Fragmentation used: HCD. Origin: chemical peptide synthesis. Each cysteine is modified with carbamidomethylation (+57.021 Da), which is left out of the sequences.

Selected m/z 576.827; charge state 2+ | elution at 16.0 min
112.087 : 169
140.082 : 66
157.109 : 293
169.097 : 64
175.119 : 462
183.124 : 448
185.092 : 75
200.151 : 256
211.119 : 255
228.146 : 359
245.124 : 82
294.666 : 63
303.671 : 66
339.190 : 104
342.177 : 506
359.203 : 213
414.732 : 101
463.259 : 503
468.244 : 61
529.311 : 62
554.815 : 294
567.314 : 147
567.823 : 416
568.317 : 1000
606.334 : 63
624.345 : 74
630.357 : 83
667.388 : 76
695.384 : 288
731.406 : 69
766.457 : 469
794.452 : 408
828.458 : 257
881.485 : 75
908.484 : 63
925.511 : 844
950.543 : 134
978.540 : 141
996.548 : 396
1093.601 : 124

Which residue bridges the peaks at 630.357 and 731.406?
The residue mass of threonine (T) is 101.048, which matches the gap of 101.049.

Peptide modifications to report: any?
No, nothing to report.

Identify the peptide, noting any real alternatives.
RAPPTTAVPSR (near certain)

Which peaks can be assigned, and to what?
| m/z | ion |
|---|---|
| 175.12 | y1 |
| 359.20 | y3 |
| 529.31 | y5 |
| 630.36 | y6 |
| 731.41 | y7 |
| 828.46 | y8 |
| 414.73 | y8++ |
| 925.51 | y9 |
| 463.26 | y9++ |
| 996.55 | y10 |
| 228.15 | b2 |
| 624.35 | b6 |
| 695.38 | b7 |
| 794.45 | b8 |
| 978.54 | b10 |
| 157.11 | y1-H2O |
| 245.12 | y2-NH3 |
| 342.18 | y3-NH3 |
| 908.48 | y9-NH3 |
| 211.12 | b2-NH3 |
| 606.33 | b6-H2O |
| 303.67 | b6-H2O++ |
| 339.19 | b7-H2O++ |
| 200.15 | a2 |
| 667.39 | a7 |
| 766.46 | a8 |
| 950.54 | a10 |
| 567.82 | precursor-H2O++ |
| 568.32 | precursor-NH3++ |
| 169.10 | AP internal |
| 185.09 | PS internal |
| 468.24 | PPTTA internal |
| 567.31 | PPTTAV internal |
| 112.09 | Imm-R-NH3 |